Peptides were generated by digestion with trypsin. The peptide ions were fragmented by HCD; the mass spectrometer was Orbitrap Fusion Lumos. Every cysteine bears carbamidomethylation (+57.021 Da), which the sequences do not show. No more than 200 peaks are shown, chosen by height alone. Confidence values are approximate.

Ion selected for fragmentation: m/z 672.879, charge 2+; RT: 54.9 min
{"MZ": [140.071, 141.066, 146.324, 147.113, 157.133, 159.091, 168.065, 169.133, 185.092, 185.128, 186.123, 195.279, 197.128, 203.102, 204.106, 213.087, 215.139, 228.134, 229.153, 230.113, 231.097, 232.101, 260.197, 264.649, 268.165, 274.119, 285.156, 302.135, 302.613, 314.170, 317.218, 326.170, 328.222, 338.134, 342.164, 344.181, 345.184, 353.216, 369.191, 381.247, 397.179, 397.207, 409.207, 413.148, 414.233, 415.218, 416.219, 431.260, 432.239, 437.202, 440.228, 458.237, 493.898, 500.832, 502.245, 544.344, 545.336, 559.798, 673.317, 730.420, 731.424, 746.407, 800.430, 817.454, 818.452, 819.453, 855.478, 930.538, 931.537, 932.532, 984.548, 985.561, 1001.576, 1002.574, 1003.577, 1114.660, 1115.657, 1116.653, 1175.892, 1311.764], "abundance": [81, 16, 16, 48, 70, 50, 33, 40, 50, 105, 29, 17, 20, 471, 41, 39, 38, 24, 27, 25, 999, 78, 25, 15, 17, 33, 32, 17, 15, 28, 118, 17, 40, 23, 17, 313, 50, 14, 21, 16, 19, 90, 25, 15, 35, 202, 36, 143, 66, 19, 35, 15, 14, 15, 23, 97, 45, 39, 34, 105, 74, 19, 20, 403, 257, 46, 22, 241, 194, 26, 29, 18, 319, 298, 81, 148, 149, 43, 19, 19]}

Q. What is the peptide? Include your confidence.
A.
1. TEIAISWINGLK (99%)

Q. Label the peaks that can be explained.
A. y(1) (147.113), int(IA-CO) (157.133), Imm-W (159.091), int(IA) (185.128), a(2) (203.102), a(2) isotope (204.106), b(2)-H2O (213.087), int(IN) (228.134), b(2) (231.097), b(2) isotope (232.101), y(2) (260.197), int(SW) (274.119), int(ING) (285.156), int(EIA) (314.170), y(3) (317.218), b(3)-H2O (326.170), b(3) (344.181), b(3) isotope (345.184), b(4)-H2O (397.207), y(4)-NH3 (414.233), b(4) (415.218), b(4) isotope (416.219), y(4) (431.260), int(AISW) (458.237), y(5) (544.344), y(6) (730.420), y(6) isotope (731.424), y(7)-NH3 (800.430), y(7) (817.454), y(7) isotope (818.452), y(7) 2nd isotope (819.453), y(8) (930.538), y(8) isotope (931.537), y(8) 2nd isotope (932.532), y(9)-NH3 (984.548), y(9) (1001.576), y(9) isotope (1002.574), y(9) 2nd isotope (1003.577), y(10) (1114.660), y(10) isotope (1115.657), y(10) 2nd isotope (1116.653)

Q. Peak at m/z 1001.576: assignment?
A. Peak m/z 1001.576 -> y(9): the last 9 residues (AISWINGLK), charge 1+.

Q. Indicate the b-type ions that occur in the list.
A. b2, b3 and b4.

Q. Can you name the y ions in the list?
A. y1, y2, y3, y4, y5, y6, y7, y8, y9 and y10.

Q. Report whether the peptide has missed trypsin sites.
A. There are none.